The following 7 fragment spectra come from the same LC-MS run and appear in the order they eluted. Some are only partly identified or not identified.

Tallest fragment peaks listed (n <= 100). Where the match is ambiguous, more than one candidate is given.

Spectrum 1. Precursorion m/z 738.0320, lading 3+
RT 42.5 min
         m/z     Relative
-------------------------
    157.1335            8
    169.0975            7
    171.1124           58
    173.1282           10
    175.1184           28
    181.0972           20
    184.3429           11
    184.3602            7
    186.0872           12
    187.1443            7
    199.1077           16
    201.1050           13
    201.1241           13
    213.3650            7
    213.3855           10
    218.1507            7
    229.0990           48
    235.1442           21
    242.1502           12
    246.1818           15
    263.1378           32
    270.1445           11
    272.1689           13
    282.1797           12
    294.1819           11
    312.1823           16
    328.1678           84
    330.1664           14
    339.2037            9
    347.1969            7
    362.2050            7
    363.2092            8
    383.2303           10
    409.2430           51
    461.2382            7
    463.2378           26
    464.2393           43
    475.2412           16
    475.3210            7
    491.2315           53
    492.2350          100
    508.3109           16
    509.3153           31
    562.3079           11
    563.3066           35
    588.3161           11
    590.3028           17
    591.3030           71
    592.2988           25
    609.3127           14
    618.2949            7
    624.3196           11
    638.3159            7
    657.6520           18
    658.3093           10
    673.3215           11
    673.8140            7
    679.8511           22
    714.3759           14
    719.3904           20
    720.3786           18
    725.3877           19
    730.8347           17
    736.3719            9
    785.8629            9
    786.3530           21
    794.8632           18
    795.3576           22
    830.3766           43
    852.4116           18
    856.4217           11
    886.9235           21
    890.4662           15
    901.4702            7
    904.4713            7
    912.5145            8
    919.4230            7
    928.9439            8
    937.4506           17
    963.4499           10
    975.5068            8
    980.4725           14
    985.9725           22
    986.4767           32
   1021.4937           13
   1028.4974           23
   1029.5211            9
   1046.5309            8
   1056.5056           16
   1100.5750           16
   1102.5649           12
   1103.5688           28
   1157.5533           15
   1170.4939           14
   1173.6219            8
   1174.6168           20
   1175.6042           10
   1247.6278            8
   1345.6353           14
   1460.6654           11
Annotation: y1+ 175.1184, y2+ 312.1823, y3+ 475.2412, y5+ 725.3877, y6+ 856.4217, y8+ 1056.5056, y9+ 1157.5533, y11+ 1345.6353, y11++ 673.3215, y12+ 1460.6654, y12++ 730.8347, y13++ 794.8632, y14++ 830.3766, y15++ 886.9235, y16++ 937.4506, y17++ 985.9725, y17+++ 657.6520, y18++ 1021.4937, b2+ 171.1124, b3+ 242.1502, b4+ 339.2037, y13-H2O++ 785.8629, y13-NH3++ 786.3530, y16-NH3++ 928.9439, int APT 270.1445, int APTL 383.2303, y13++ isotope 795.3576, y17++ isotope 986.4767
Peptide: AVAPTLAQDSTTGE[Methyl]MHLYHR (good)
Bonds covered: 15 of 19

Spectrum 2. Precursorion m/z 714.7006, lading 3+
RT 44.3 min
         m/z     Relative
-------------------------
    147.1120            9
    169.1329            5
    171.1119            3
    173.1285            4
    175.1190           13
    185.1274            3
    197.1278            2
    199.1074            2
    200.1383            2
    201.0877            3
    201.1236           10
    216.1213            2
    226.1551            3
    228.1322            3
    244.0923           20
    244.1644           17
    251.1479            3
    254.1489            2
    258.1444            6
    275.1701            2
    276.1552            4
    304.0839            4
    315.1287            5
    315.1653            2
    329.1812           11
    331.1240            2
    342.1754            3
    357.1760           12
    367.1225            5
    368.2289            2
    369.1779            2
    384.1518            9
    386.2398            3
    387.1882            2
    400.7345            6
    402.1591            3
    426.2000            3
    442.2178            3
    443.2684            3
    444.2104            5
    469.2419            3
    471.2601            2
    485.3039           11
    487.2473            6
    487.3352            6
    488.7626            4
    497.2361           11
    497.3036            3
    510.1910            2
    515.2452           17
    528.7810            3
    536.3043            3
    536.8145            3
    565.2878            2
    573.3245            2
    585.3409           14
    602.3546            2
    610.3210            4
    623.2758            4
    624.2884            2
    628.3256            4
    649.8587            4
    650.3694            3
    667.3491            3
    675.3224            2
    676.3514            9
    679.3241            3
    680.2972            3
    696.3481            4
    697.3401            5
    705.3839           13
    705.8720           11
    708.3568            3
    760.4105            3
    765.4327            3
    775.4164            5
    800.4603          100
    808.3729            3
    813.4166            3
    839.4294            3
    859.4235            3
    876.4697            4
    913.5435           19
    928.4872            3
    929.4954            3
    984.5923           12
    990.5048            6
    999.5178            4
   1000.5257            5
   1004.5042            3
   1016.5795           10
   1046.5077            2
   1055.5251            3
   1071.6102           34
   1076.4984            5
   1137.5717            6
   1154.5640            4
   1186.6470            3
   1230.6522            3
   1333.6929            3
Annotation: y1+ 147.1120, y2+ 276.1552, y6+ 676.3514, y7+ 775.4164, y8+ 876.4697, y9+ 990.5048, y10+ 1137.5717, y12+ 1333.6929, y12++ 667.3491, b3+ 244.0923, b5+ 510.1910, b6+ 623.2758, b7+ 680.2972, b10+ 1004.5042, y2-H2O+ 258.1444, y9-NH3++ 487.2473, b13-NH3++ 675.3224, prec-H2O+++ 708.3568
Peptide: GGQ[Deamidated]EHLGKPVFNTVTEAVEK selected as M+1 (good)
Bonds covered: 12 of 19
Protein: Succinate--CoA ligase [ADP-forming] subunit alpha (sucD, A0A1H4RTW8)
Residues: 44-63

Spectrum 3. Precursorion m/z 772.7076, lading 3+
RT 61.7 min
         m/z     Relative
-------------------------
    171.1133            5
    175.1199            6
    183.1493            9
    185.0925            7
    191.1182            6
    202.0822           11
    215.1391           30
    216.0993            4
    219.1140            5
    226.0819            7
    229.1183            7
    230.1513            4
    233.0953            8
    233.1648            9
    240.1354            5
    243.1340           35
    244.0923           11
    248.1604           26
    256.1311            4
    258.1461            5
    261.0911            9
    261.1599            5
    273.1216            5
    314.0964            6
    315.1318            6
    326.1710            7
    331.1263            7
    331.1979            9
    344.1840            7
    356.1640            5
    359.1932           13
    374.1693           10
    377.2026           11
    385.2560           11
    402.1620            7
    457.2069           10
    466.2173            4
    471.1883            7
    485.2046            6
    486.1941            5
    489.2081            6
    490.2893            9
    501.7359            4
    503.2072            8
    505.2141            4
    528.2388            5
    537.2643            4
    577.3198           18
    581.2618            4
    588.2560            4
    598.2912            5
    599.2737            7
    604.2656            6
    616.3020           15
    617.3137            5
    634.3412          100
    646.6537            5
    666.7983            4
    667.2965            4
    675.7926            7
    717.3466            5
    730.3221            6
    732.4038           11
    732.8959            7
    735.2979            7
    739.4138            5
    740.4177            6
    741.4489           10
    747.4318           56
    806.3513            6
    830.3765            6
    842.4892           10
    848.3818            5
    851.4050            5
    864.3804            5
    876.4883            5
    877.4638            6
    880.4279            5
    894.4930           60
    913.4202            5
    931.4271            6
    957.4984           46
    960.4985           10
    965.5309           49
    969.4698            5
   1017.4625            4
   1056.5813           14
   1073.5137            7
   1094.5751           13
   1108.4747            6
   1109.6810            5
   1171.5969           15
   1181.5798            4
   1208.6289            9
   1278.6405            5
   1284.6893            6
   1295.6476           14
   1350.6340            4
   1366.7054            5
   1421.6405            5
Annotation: y2+ 248.1604, y3+ 377.2026, y4+ 490.2893, y5+ 577.3198, y6+ 634.3412, y7+ 747.4318, y8+ 894.4930, y9+ 965.5309, y10+ 1094.5751, y11+ 1208.6289, y12+ 1295.6476, b2+ 243.1340, b3+ 344.1840, b8+ 848.3818, y2-H2O+ 230.1513, y3-H2O+ 359.1932, y6-NH3+ 617.3137, y8-H2O+ 876.4883, y8-NH3+ 877.4638, b3-H2O+ 326.1710, b6-NH3+ 599.2737, b8-H2O+ 830.3765, b9-H2O+ 931.4271, a2+ 215.1391, int LG 171.1133, int AF-CO 191.1182, int SN 202.0822, int NE-CO 216.0993, int AF 219.1140, int NE-H2O 226.0819, int MT 233.0953, int FL-CO 233.1648, int LGS-H2O 240.1354, int NE 244.0923, int LGS 258.1461, int FL 261.1599, int SNA 273.1216, int NEA 315.1318, int SNE 331.1263, int TSNA 374.1693, int ASNE 402.1620
Peptide: LETSNAMTTASNEAFLGSLETK selected as M+1 (firm)
Bonds covered: 14 of 21

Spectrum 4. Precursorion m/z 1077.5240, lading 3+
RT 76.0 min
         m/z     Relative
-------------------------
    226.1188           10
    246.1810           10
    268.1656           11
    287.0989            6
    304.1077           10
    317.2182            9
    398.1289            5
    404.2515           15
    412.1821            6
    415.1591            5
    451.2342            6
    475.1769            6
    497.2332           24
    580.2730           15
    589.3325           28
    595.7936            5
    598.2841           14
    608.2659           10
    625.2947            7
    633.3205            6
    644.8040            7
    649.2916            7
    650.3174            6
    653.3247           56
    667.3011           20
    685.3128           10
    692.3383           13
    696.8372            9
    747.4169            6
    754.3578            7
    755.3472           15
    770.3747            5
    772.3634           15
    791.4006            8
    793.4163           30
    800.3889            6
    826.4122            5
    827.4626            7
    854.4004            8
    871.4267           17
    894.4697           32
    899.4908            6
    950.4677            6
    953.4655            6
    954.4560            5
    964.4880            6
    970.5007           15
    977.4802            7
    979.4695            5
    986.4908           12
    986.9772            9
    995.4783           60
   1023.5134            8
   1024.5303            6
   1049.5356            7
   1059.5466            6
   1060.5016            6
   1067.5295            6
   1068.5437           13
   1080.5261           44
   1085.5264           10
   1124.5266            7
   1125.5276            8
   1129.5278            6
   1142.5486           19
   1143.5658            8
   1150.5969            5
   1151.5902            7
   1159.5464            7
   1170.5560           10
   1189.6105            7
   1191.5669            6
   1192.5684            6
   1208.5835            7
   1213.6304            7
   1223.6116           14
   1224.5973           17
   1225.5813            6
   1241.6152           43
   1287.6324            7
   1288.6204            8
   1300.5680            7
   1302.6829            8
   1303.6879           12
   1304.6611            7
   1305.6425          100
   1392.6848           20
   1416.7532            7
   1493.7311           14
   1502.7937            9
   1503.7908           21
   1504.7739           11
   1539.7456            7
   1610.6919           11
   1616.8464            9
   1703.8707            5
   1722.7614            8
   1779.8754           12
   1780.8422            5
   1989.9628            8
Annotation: y2+ 246.1810, y3+ 317.2182, y4+ 404.2515, y6+ 589.3325, y8+ 793.4163, y9+ 894.4697, y10+ 1023.5134, y11+ 1080.5261, y12+ 1208.5835, y13+ 1305.6425, y13++ 653.3247, y14+ 1392.6848, y14++ 696.8372, y15+ 1493.7311, y21+ 1989.9628, y21++ 995.4783, b4+ 415.1591, b6+ 625.2947, b7+ 772.3634, b8+ 871.4267, b9+ 970.5007, b10+ 1085.5264, b11+ 1142.5486, b12+ 1241.6152, y12-NH3+ 1191.5669, y12-H2O++ 595.7936, y13-H2O+ 1287.6324, y13-NH3+ 1288.6204, y13-NH3++ 644.8040, y21-H2O++ 986.4908, y21-NH3++ 986.9772, b4-NH3+ 398.1289, b6-NH3+ 608.2659, b7-H2O+ 754.3578, b7-NH3+ 755.3472, b8-NH3+ 854.4004, b9-NH3+ 953.4655, b10-H2O+ 1067.5295, b11-H2O+ 1124.5266, b11-NH3+ 1125.5276, b12-H2O+ 1223.6116, b12-NH3+ 1224.5973, int PQ 226.1188, int PLG 268.1656, int GGGD 287.0989, int PQGE 412.1821, int PLGGGD 497.2332, y12-NH3+ isotope 1192.5684
Peptide: AN[Deamidated]NNPLFVVDGVPLGGGDTSPQGETGFGQSAVK (tentative) / ANN[Deamidated]NPLFVVDGVPLGGGDTSPQGETGFGQSAVK (speculative) / ANNN[Deamidated]PLFVVDGVPLGGGDTSPQGETGFGQSAVK (speculative)
The doubt is over which residue is modified.

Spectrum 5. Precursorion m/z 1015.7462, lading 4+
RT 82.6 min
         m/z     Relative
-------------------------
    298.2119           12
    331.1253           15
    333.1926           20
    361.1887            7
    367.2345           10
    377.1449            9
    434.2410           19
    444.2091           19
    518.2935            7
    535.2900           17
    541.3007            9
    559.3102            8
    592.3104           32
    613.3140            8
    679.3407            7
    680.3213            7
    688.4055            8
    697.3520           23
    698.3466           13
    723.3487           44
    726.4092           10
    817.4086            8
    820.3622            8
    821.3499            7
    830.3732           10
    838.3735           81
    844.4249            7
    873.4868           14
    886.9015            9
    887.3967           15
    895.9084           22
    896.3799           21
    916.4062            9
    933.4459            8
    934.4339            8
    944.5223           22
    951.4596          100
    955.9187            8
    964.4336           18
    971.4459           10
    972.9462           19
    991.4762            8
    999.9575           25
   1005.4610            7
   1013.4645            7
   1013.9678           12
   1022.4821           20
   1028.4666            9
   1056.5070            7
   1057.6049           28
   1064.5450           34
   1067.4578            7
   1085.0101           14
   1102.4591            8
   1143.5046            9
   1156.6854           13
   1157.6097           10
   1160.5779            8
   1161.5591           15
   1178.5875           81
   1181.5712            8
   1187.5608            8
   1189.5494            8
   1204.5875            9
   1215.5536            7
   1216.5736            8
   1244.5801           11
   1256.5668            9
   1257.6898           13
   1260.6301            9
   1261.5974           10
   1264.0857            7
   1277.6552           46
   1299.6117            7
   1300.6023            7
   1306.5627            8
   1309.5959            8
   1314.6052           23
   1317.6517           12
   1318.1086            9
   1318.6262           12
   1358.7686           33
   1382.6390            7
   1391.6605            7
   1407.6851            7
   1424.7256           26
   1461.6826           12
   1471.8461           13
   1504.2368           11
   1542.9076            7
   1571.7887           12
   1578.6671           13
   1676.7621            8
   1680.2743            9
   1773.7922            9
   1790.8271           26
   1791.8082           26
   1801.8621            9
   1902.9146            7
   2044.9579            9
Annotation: y2+ 333.1926, y3+ 434.2410, y4+ 535.2900, y5+ 592.3104, y6+ 723.3487, y7+ 838.3735, y8+ 951.4596, y9+ 1064.5450, y10+ 1178.5875, y11+ 1277.6552, y12+ 1424.7256, y13+ 1571.7887, y15+ 1801.8621, y16+ 1902.9146, b12+ 1215.5536, b13+ 1314.6052, b14+ 1461.6826, b16+ 1676.7621, b17+ 1790.8271, b17++ 895.9084, b19++ 972.9462, b20++ 1022.4821, b24++ 1244.5801, b25++ 1318.1086, b26++ 1391.6605, y7-H2O+ 820.3622, y7-NH3+ 821.3499, y8-H2O+ 933.4459, y8-NH3+ 934.4339, y10-H2O+ 1160.5779, y10-NH3+ 1161.5591, y11-NH3+ 1260.6301, y12-NH3+ 1407.6851, b16-NH3++ 830.3732, b17-NH3+ 1773.7922, b17-H2O++ 886.9015, b17-NH3++ 887.3967, b19-NH3++ 964.4336, b20-H2O++ 1013.4645, b20-NH3++ 1013.9678, b25-NH3++ 1309.5959, b26-H2O++ 1382.6390, int FVN 361.1887, int PGVL 367.2345
Peptide: VLGTNYDGSNHGVFTNNPGVLTN[Deamidated]DFFVNLLDMGTTWK selected as M+1 (tentative) / VLGTNYDGSNHGVFTNNPGVLTNDFFVNLLDMGTTWK selected as M+2 (tentative)
A deamidated peptide is hard to tell from a heavier isotope of the unmodified one.

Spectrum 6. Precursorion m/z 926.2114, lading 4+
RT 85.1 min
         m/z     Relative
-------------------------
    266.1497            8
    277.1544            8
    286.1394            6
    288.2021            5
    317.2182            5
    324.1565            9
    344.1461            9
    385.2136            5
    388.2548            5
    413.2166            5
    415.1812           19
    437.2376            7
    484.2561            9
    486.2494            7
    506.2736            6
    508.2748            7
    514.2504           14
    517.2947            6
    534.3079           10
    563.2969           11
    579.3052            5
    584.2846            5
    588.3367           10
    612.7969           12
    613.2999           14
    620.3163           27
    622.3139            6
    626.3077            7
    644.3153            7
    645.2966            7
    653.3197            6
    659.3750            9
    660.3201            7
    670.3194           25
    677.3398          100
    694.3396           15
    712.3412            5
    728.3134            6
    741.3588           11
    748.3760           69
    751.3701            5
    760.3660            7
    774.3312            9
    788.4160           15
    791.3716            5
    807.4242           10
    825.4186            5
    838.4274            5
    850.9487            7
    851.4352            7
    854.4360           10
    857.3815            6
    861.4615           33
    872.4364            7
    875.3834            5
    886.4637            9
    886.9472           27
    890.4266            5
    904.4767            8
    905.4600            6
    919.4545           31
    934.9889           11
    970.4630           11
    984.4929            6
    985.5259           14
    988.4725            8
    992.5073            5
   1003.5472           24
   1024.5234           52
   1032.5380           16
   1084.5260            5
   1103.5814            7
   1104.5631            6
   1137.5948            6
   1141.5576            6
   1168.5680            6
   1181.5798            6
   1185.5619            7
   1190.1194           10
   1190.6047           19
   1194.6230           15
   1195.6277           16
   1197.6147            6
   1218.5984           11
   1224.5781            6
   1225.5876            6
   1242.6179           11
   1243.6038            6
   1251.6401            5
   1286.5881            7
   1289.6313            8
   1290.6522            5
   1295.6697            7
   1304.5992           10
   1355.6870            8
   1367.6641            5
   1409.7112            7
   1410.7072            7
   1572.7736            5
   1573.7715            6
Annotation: y2+ 288.2021, y4+ 506.2736, y5+ 563.2969, y6+ 620.3163, y7+ 677.3398, y8+ 748.3760, y9+ 861.4615, y10+ 1024.5234, y11+ 1137.5948, y12+ 1194.6230, y13+ 1295.6697, y14+ 1409.7112, y15+ 1572.7736, y22++ 1141.5576, b3+ 344.1461, b4+ 415.1812, b5+ 514.2504, b6+ 645.2966, b7+ 774.3312, b8+ 875.3834, b9+ 988.4725, b12+ 1304.5992, y7-NH3+ 660.3201, y21-NH3++ 1084.5260, b8-H2O+ 857.3815, b9-H2O+ 970.4630, b11-H2O+ 1185.5619, b12-H2O+ 1286.5881, int IY 277.1544, int DAV 286.1394, y12+ isotope 1195.6277, y14+ isotope 1410.7072, y15+ isotope 1573.7715
Peptide: VEDAVMETLSQTP[Oxidation]PELAADIYNTGIYLAGGGSMLR selected as M+3 (tentative) / VEDAVMETLSQTPP[Oxidation]ELAADIYNTGIYLAGGGSMLR selected as M+3 (tentative)
The doubt is over which residue is modified.

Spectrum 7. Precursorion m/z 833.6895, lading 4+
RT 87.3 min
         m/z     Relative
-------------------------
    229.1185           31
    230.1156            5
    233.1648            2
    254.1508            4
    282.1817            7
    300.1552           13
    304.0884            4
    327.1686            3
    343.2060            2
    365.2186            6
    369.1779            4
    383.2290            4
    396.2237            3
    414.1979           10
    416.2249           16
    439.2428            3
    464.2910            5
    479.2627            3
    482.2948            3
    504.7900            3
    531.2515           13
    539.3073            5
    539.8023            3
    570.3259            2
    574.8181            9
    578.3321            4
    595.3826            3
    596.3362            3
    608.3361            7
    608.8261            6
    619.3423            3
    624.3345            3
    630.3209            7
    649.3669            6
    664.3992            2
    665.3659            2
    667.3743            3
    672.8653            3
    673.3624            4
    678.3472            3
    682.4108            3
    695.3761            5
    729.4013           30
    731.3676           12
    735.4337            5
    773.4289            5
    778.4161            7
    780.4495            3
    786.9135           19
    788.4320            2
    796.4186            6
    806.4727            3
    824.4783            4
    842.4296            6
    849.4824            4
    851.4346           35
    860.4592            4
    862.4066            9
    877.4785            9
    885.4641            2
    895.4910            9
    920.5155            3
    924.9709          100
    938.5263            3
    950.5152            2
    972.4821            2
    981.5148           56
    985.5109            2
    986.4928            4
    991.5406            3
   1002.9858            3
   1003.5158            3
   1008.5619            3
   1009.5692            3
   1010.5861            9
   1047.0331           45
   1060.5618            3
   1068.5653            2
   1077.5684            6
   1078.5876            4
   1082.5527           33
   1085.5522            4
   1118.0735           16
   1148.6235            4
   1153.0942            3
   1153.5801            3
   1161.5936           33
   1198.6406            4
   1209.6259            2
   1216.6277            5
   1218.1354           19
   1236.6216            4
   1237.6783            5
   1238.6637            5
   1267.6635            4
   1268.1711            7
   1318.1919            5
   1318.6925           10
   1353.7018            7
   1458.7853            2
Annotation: y6+ 773.4289, y8+ 1003.5158, y10++ 608.3361, y11++ 672.8653, y12++ 729.4013, y13++ 786.9135, y14++ 851.4346, y15++ 924.9709, y16++ 981.5148, y17++ 1047.0331, y18++ 1082.5527, y19++ 1118.0735, y20++ 1161.5936, y21++ 1218.1354, y22++ 1267.6635, y23++ 1318.1919, y24++ 1353.7018, y26++ 1458.7853, b2+ 229.1185, b3+ 300.1552, b4+ 414.1979, b6+ 624.3345, b7+ 695.3761, b8+ 796.4186, b9+ 895.4910, b10+ 1008.5619, b13+ 1237.6783, y8-H2O+ 985.5109, y8-NH3+ 986.4928, y9-NH3+ 1085.5522, y10-NH3+ 1198.6406, y14-H2O++ 842.4296, y21-NH3++ 1209.6259, b7-NH3+ 678.3472, b8-H2O+ 778.4161, b9-H2O+ 877.4785, b10-NH3+ 991.5406, b11-NH3+ 1078.5876, b12-H2O+ 1148.6235, a6+ 596.3362, a7+ 667.3743, int SAA 230.1156, int PLA 282.1817, int PLAT 383.2290, int IANP 396.2237, int PLATV 482.2948, int PLATVL 595.3826, y11++ isotope 673.3624, b10+ isotope 1009.5692, y22++ isotope 1268.1711, y23++ isotope 1318.6925
Peptide: DIANPLATVLSAAMLFEDLELVTEAEEIRR selected as M+2 (firm)
Bonds covered: 20 of 29

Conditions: Biological source: Maribacter sp. MAR_2009_72. The study asks how particle-associated Maribacter strains degrade laminarin without a canonical polysaccharide utilization locus. Maribacter sp. MAR_2009_72 was grown on limiting casamino acids alone or with added laminarin, glucose or galactose, in triplicate cultures, and whole-cell proteomes were compared. Enzyme used for proteolysis: trypsin. Fragment spectra were generated by HCD and measured on Q Exactive HF.